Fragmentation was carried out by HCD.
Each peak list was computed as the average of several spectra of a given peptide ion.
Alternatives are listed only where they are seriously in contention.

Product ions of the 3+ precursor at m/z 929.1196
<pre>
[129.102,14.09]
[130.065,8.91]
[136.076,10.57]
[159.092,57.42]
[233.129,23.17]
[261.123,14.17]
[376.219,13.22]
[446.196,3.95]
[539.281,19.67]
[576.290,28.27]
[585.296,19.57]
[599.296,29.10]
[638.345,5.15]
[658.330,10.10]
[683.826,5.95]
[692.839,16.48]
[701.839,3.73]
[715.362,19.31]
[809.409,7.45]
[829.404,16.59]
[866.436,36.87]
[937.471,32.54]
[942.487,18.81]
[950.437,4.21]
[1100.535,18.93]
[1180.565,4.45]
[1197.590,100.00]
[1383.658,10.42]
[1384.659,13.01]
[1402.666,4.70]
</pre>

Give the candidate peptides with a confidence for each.
1) (carb)-NHGHIINIGSTAGSWPYAGGNVYGATK | very high

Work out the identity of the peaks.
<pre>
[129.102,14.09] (y1-H2O)
[130.065,8.91] (?)
[136.076,10.57] (immonium Y)
[159.092,57.42] (immonium W)
[233.129,23.17] (int. PY-CO)
[261.123,14.17] (int. PY)
[376.219,13.22] (y4)
[446.196,3.95] (int. PYAGG)
[539.281,19.67] (y5)
[576.290,28.27] (?)
[585.296,19.57] (b11-H2O^2)
[599.296,29.10] (y12^2)
[638.345,5.15] (y6)
[658.330,10.10] (b13^2)
[683.826,5.95] (y13-NH3^2)
[692.839,16.48] (b14-H2O^2)
[701.839,3.73] (b14^2)
[715.362,19.31] (b6)
[809.409,7.45] (y8)
[829.404,16.59] (b7)
[866.436,36.87] (y9)
[937.471,32.54] (y10)
[942.487,18.81] (b8)
[950.437,4.21] (?)
[1100.535,18.93] (y11)
[1180.565,4.45] (y12-NH3)
[1197.590,100.00] (y12)
[1383.658,10.42] (y13)
[1384.659,13.01] (b14-H2O)
[1402.666,4.70] (b14)
</pre>

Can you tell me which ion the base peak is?
mz=1197.590; ion=y12; description=the last 12 residues (PYAGGNVYGATK), charge 1+